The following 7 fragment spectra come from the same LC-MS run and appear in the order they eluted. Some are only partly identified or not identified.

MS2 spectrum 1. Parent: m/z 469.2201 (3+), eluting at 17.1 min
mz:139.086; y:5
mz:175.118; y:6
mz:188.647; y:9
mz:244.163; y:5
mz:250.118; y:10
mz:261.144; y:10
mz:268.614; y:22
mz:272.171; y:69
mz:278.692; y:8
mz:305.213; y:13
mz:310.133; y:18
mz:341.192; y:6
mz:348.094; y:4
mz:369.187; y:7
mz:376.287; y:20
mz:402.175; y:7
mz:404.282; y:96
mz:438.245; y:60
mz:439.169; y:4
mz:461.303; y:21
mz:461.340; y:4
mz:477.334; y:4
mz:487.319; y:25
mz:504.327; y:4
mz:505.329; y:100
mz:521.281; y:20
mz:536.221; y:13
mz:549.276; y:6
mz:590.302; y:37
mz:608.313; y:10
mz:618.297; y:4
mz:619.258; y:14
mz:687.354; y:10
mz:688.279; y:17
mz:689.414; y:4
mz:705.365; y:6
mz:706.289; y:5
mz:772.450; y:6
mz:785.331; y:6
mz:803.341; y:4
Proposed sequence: (tmtpro)-VTPST(ph)PS(ph)PR, probability 0.99
Calculated monoisotopic mass: 1404.6376 Da
Share of listed intensity explained: 71%
Fragment annotation:
mz:139.086; y:5; annotation:none
mz:175.118; y:6; annotation:y1
mz:188.647; y:9; annotation:none
mz:244.163; y:5; annotation:none
mz:250.118; y:10; annotation:none
mz:261.144; y:10; annotation:none
mz:268.614; y:22; annotation:y4^2
mz:272.171; y:69; annotation:y2
mz:278.692; y:8; annotation:none
mz:305.213; y:13; annotation:intact tag
mz:310.133; y:18; annotation:y5-H3PO4^2
mz:341.192; y:6; annotation:y3-H3PO4
mz:348.094; y:4; annotation:none
mz:369.187; y:7; annotation:none
mz:376.287; y:20; annotation:a1
mz:402.175; y:7; annotation:y7-H3PO4^2
mz:404.282; y:96; annotation:b1
mz:438.245; y:60; annotation:y4-H3PO4
mz:439.169; y:4; annotation:y3
mz:461.303; y:21; annotation:none
mz:461.340; y:4; annotation:none
mz:477.334; y:4; annotation:a2
mz:487.319; y:25; annotation:b2-H2O
mz:504.327; y:4; annotation:none
mz:505.329; y:100; annotation:b2
mz:521.281; y:20; annotation:none
mz:536.221; y:13; annotation:y4
mz:549.276; y:6; annotation:none
mz:590.302; y:37; annotation:none
mz:608.313; y:10; annotation:none
mz:618.297; y:4; annotation:none
mz:619.258; y:14; annotation:y5-H3PO4
mz:687.354; y:10; annotation:none
mz:688.279; y:17; annotation:none
mz:689.414; y:4; annotation:b4
mz:705.365; y:6; annotation:none
mz:706.289; y:5; annotation:y6-H3PO4
mz:772.450; y:6; annotation:b5-H3PO4
mz:785.331; y:6; annotation:none
mz:803.341; y:4; annotation:y7-H3PO4

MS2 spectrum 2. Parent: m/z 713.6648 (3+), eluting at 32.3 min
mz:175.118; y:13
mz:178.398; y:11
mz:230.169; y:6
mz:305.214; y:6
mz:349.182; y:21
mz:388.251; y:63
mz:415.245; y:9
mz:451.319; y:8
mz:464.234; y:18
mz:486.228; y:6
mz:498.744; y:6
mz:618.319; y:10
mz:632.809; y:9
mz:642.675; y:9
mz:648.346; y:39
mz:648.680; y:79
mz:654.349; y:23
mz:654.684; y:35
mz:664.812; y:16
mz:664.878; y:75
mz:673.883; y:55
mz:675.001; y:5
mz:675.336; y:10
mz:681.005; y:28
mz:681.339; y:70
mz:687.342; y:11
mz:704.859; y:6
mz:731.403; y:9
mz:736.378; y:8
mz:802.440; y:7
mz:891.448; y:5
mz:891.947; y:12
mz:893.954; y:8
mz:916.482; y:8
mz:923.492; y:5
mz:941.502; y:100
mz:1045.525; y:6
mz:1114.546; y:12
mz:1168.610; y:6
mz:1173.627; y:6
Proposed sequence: (tmtpro)-LRS(ph)ADS(ph)ENALSVQER, probability 0.90
Calculated monoisotopic mass: 2137.9731 Da
Share of listed intensity explained: 16%
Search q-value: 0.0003
Fragment annotation:
mz:175.118; y:13; annotation:y1
mz:178.398; y:11; annotation:none
mz:230.169; y:6; annotation:none
mz:305.214; y:6; annotation:intact tag
mz:349.182; y:21; annotation:none
mz:388.251; y:63; annotation:none
mz:415.245; y:9; annotation:b5-H3PO4^2
mz:451.319; y:8; annotation:none
mz:464.234; y:18; annotation:b5^2
mz:486.228; y:6; annotation:none
mz:498.744; y:6; annotation:b6-H3PO4^2
mz:618.319; y:10; annotation:y5
mz:632.809; y:9; annotation:none
mz:642.675; y:9; annotation:none
mz:648.346; y:39; annotation:none
mz:648.680; y:79; annotation:none
mz:654.349; y:23; annotation:none
mz:654.684; y:35; annotation:none
mz:664.812; y:16; annotation:none
mz:664.878; y:75; annotation:none
mz:673.883; y:55; annotation:none
mz:675.001; y:5; annotation:none
mz:675.336; y:10; annotation:none
mz:681.005; y:28; annotation:precursor-H3PO4^3
mz:681.339; y:70; annotation:none
mz:687.342; y:11; annotation:none
mz:704.859; y:6; annotation:none
mz:731.403; y:9; annotation:y6
mz:736.378; y:8; annotation:none
mz:802.440; y:7; annotation:y7
mz:891.448; y:5; annotation:none
mz:891.947; y:12; annotation:none
mz:893.954; y:8; annotation:none
mz:916.482; y:8; annotation:y8
mz:923.492; y:5; annotation:none
mz:941.502; y:100; annotation:none
mz:1045.525; y:6; annotation:y9
mz:1114.546; y:12; annotation:y10-H3PO4
mz:1168.610; y:6; annotation:none
mz:1173.627; y:6; annotation:none

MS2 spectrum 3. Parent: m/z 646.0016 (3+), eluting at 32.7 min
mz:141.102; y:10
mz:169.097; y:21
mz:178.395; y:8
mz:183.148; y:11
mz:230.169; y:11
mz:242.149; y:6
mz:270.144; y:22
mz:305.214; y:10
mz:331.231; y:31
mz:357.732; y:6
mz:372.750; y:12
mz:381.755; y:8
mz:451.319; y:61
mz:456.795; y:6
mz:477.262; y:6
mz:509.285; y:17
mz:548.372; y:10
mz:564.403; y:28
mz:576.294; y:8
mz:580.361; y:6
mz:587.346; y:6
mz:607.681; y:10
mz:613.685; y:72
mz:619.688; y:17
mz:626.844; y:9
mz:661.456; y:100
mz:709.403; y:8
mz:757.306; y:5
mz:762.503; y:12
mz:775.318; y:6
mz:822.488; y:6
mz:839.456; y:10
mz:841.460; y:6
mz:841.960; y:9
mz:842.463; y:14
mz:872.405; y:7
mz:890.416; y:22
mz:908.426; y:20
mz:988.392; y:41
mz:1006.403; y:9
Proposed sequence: (tmtpro)-SS(ph)DTSGSPATPLK(tmtpro), probability 0.70; (tmtpro)-S(ph)SDTSGSPATPLK(tmtpro), probability 0.30
Fragment annotation for the first candidate:
mz:141.102; y:10; annotation:int(PA-CO)
mz:169.097; y:21; annotation:int(PA)
mz:178.395; y:8; annotation:none
mz:183.148; y:11; annotation:none
mz:230.169; y:11; annotation:none
mz:242.149; y:6; annotation:none
mz:270.144; y:22; annotation:int(PAT)
mz:305.214; y:10; annotation:intact tag
mz:331.231; y:31; annotation:y3^2
mz:357.732; y:6; annotation:none
mz:372.750; y:12; annotation:y4-H2O^2
mz:381.755; y:8; annotation:y4^2
mz:451.319; y:61; annotation:y1
mz:456.795; y:6; annotation:y6-H2O^2
mz:477.262; y:6; annotation:none
mz:509.285; y:17; annotation:none
mz:548.372; y:10; annotation:none
mz:564.403; y:28; annotation:y2
mz:576.294; y:8; annotation:b3-H3PO4
mz:580.361; y:6; annotation:none
mz:587.346; y:6; annotation:none
mz:607.681; y:10; annotation:none
mz:613.685; y:72; annotation:none
mz:619.688; y:17; annotation:none
mz:626.844; y:9; annotation:none
mz:661.456; y:100; annotation:y3
mz:709.403; y:8; annotation:none
mz:757.306; y:5; annotation:b4-H2O
mz:762.503; y:12; annotation:y4
mz:775.318; y:6; annotation:b4
mz:822.488; y:6; annotation:none
mz:839.456; y:10; annotation:none
mz:841.460; y:6; annotation:none
mz:841.960; y:9; annotation:none
mz:842.463; y:14; annotation:none
mz:872.405; y:7; annotation:none
mz:890.416; y:22; annotation:none
mz:908.426; y:20; annotation:b7-H3PO4
mz:988.392; y:41; annotation:b7-H2O
mz:1006.403; y:9; annotation:b7

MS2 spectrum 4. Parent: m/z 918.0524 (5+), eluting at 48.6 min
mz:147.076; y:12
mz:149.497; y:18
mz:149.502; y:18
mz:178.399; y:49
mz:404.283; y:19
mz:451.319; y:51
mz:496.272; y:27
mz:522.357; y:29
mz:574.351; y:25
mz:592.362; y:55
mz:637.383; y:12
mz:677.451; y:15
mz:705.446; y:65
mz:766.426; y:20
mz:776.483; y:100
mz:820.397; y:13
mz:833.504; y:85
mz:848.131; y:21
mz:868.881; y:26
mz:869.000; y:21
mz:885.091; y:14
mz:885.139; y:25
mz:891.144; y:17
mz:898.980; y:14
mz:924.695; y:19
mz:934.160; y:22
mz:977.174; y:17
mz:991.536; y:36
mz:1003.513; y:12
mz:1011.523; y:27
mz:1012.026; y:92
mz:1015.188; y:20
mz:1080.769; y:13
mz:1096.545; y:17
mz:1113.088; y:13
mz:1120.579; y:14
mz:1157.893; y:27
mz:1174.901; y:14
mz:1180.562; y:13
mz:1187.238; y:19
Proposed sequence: (tmtpro)-VSTLAGPS(ph)SDDENEEESK(tmtpro)PEK(tmtpro)EDEPQEDAK(tmtpro), probability 0.40; (tmtpro)-VSTLAGPSS(ph)DDENEEESK(tmtpro)PEK(tmtpro)EDEPQEDAK(tmtpro), probability 0.35; (tmtpro)-VSTLAGPSSDDENEEES(ph)K(tmtpro)PEK(tmtpro)EDEPQEDAK(tmtpro), probability 0.25
Fragment annotation for the first candidate:
mz:147.076; y:12; annotation:none
mz:149.497; y:18; annotation:none
mz:149.502; y:18; annotation:none
mz:178.399; y:49; annotation:none
mz:404.283; y:19; annotation:b1
mz:451.319; y:51; annotation:y1
mz:496.272; y:27; annotation:y6^2
mz:522.357; y:29; annotation:y2
mz:574.351; y:25; annotation:b3-H2O
mz:592.362; y:55; annotation:b3
mz:637.383; y:12; annotation:y3
mz:677.451; y:15; annotation:a4
mz:705.446; y:65; annotation:b4
mz:766.426; y:20; annotation:y4
mz:776.483; y:100; annotation:b5
mz:820.397; y:13; annotation:none
mz:833.504; y:85; annotation:b6
mz:848.131; y:21; annotation:y14^3
mz:868.881; y:26; annotation:none
mz:869.000; y:21; annotation:none
mz:885.091; y:14; annotation:none
mz:885.139; y:25; annotation:none
mz:891.144; y:17; annotation:y15^3
mz:898.980; y:14; annotation:y10^2
mz:924.695; y:19; annotation:none
mz:934.160; y:22; annotation:y16^3
mz:977.174; y:17; annotation:y17^3
mz:991.536; y:36; annotation:y6
mz:1003.513; y:12; annotation:y12-NH3^2
mz:1011.523; y:27; annotation:none
mz:1012.026; y:92; annotation:y12^2
mz:1015.188; y:20; annotation:y18^3
mz:1080.769; y:13; annotation:none
mz:1096.545; y:17; annotation:y20^3
mz:1113.088; y:13; annotation:none
mz:1120.579; y:14; annotation:y7
mz:1157.893; y:27; annotation:none
mz:1174.901; y:14; annotation:none
mz:1180.562; y:13; annotation:none
mz:1187.238; y:19; annotation:none

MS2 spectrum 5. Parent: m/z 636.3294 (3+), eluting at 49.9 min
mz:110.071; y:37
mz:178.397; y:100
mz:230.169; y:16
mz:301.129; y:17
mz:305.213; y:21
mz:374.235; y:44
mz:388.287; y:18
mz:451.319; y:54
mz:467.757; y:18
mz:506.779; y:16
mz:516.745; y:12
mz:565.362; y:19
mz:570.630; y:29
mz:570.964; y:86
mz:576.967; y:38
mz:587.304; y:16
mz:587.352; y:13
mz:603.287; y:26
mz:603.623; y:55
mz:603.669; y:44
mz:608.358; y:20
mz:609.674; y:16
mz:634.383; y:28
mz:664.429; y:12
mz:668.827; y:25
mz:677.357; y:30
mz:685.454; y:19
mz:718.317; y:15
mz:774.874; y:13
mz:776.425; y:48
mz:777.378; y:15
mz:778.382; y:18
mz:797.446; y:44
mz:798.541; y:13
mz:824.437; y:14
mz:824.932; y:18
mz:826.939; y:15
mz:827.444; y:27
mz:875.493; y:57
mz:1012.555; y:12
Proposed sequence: (tmtpro)-EGWVVHYS(ph)NK(tmtpro), probability 0.99
Calculated monoisotopic mass: 1905.9635 Da
Share of listed intensity explained: 39%
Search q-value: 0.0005
Fragment annotation:
mz:110.071; y:37; annotation:immonium H
mz:178.397; y:100; annotation:none
mz:230.169; y:16; annotation:none
mz:301.129; y:17; annotation:none
mz:305.213; y:21; annotation:intact tag
mz:374.235; y:44; annotation:none
mz:388.287; y:18; annotation:none
mz:451.319; y:54; annotation:y1
mz:467.757; y:18; annotation:y5-H3PO4^2
mz:506.779; y:16; annotation:b6^2
mz:516.745; y:12; annotation:y5^2
mz:565.362; y:19; annotation:y2
mz:570.630; y:29; annotation:none
mz:570.964; y:86; annotation:none
mz:576.967; y:38; annotation:none
mz:587.304; y:16; annotation:none
mz:587.352; y:13; annotation:none
mz:603.287; y:26; annotation:none
mz:603.623; y:55; annotation:none
mz:603.669; y:44; annotation:precursor-H3PO4^3
mz:608.358; y:20; annotation:none
mz:609.674; y:16; annotation:none
mz:634.383; y:28; annotation:y3-H3PO4
mz:664.429; y:12; annotation:none
mz:668.827; y:25; annotation:none
mz:677.357; y:30; annotation:b3
mz:685.454; y:19; annotation:none
mz:718.317; y:15; annotation:none
mz:774.874; y:13; annotation:none
mz:776.425; y:48; annotation:b4
mz:777.378; y:15; annotation:none
mz:778.382; y:18; annotation:none
mz:797.446; y:44; annotation:y4-H3PO4
mz:798.541; y:13; annotation:none
mz:824.437; y:14; annotation:none
mz:824.932; y:18; annotation:none
mz:826.939; y:15; annotation:none
mz:827.444; y:27; annotation:none
mz:875.493; y:57; annotation:b5
mz:1012.555; y:12; annotation:b6

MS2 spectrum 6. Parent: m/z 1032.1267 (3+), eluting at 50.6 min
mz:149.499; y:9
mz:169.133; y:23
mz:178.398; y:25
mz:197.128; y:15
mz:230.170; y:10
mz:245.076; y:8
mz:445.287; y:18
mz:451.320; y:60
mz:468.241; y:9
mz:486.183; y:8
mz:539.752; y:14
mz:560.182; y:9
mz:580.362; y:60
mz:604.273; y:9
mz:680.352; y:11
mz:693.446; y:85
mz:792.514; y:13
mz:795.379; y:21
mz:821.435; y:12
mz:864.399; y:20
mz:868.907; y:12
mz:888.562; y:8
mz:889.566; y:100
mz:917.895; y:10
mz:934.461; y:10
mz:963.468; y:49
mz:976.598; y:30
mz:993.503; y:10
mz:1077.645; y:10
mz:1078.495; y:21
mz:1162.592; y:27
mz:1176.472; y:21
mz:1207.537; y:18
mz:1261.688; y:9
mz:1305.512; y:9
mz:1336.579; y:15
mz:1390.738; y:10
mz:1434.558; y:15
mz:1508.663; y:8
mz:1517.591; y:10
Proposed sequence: (tmtpro)-SSSNDS(ph)VDEETAES(ph)DTSPVLEK(tmtpro), probability 0.95
Calculated monoisotopic mass: 3093.3449 Da
Share of listed intensity explained: 78%
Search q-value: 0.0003
Fragment annotation:
mz:149.499; y:9; annotation:none
mz:169.133; y:23; annotation:int(PV-CO)
mz:178.398; y:25; annotation:none
mz:197.128; y:15; annotation:int(PV)
mz:230.170; y:10; annotation:none
mz:245.076; y:8; annotation:int(DE)
mz:445.287; y:18; annotation:y5^2
mz:451.320; y:60; annotation:y1
mz:468.241; y:9; annotation:none
mz:486.183; y:8; annotation:none
mz:539.752; y:14; annotation:none
mz:560.182; y:9; annotation:none
mz:580.362; y:60; annotation:y2
mz:604.273; y:9; annotation:none
mz:680.352; y:11; annotation:b4
mz:693.446; y:85; annotation:y3
mz:792.514; y:13; annotation:y4
mz:795.379; y:21; annotation:b5
mz:821.435; y:12; annotation:none
mz:864.399; y:20; annotation:b6-H3PO4
mz:868.907; y:12; annotation:none
mz:888.562; y:8; annotation:none
mz:889.566; y:100; annotation:y5
mz:917.895; y:10; annotation:none
mz:934.461; y:10; annotation:none
mz:963.468; y:49; annotation:b7-H3PO4
mz:976.598; y:30; annotation:y6
mz:993.503; y:10; annotation:none
mz:1077.645; y:10; annotation:y7
mz:1078.495; y:21; annotation:b8-H3PO4
mz:1162.592; y:27; annotation:none
mz:1176.472; y:21; annotation:b8
mz:1207.537; y:18; annotation:b9-H3PO4
mz:1261.688; y:9; annotation:y9-H3PO4
mz:1305.512; y:9; annotation:b9
mz:1336.579; y:15; annotation:b10-H3PO4
mz:1390.738; y:10; annotation:y10-H3PO4
mz:1434.558; y:15; annotation:b10
mz:1508.663; y:8; annotation:b12-H3PO4
mz:1517.591; y:10; annotation:b11-H2O

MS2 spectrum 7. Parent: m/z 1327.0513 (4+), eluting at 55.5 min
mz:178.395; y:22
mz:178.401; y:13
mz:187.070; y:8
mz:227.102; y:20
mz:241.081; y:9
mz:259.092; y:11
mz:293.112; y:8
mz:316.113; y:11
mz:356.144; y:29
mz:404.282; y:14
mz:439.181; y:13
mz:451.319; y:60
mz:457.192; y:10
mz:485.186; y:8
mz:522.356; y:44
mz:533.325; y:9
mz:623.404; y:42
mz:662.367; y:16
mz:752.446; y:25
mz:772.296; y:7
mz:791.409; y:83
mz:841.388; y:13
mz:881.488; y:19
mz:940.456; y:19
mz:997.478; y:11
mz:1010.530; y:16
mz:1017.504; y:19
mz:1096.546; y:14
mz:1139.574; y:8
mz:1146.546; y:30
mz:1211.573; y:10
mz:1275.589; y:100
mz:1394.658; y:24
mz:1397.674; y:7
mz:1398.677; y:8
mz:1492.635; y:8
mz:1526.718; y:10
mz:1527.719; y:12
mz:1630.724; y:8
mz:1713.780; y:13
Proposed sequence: (tmtpro)-VEEEPEEEPEETAEDTTEDTEQDEDEEMDVGT(ph)DEEEETAK(tmtpro), probability 0.85
Calculated monoisotopic mass: 5304.1377 Da
Share of listed intensity explained: 77%
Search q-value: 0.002
Fragment annotation:
mz:178.395; y:22; annotation:none
mz:178.401; y:13; annotation:none
mz:187.070; y:8; annotation:none
mz:227.102; y:20; annotation:int(EP)
mz:241.081; y:9; annotation:int(EE-H2O)
mz:259.092; y:11; annotation:int(EE)
mz:293.112; y:8; annotation:none
mz:316.113; y:11; annotation:int(AED)
mz:356.144; y:29; annotation:int(EEP)
mz:404.282; y:14; annotation:b1
mz:439.181; y:13; annotation:none
mz:451.319; y:60; annotation:y1
mz:457.192; y:10; annotation:int(PEET)
mz:485.186; y:8; annotation:int(EEEP)
mz:522.356; y:44; annotation:y2
mz:533.325; y:9; annotation:b2
mz:623.404; y:42; annotation:y3
mz:662.367; y:16; annotation:b3
mz:752.446; y:25; annotation:y4
mz:772.296; y:7; annotation:none
mz:791.409; y:83; annotation:b4
mz:841.388; y:13; annotation:none
mz:881.488; y:19; annotation:y5
mz:940.456; y:19; annotation:none
mz:997.478; y:11; annotation:none
mz:1010.530; y:16; annotation:y6
mz:1017.504; y:19; annotation:b6
mz:1096.546; y:14; annotation:none
mz:1139.574; y:8; annotation:y7
mz:1146.546; y:30; annotation:b7
mz:1211.573; y:10; annotation:none
mz:1275.589; y:100; annotation:b8
mz:1394.658; y:24; annotation:y10-H3PO4
mz:1397.674; y:7; annotation:none
mz:1398.677; y:8; annotation:none
mz:1492.635; y:8; annotation:y10
mz:1526.718; y:10; annotation:none
mz:1527.719; y:12; annotation:none
mz:1630.724; y:8; annotation:b11
mz:1713.780; y:13; annotation:none

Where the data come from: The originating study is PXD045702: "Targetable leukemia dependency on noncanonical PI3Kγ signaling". Biological source: Homo sapiens. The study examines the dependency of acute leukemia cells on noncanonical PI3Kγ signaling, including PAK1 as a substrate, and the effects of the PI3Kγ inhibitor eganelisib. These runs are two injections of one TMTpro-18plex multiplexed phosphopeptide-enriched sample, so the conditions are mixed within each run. Recorded for this sample: extract: phosphopeptide enrichment (Fe-NTA). The enzyme used for digestion was trypsin. Measured on Orbitrap Fusion Lumos (HCD).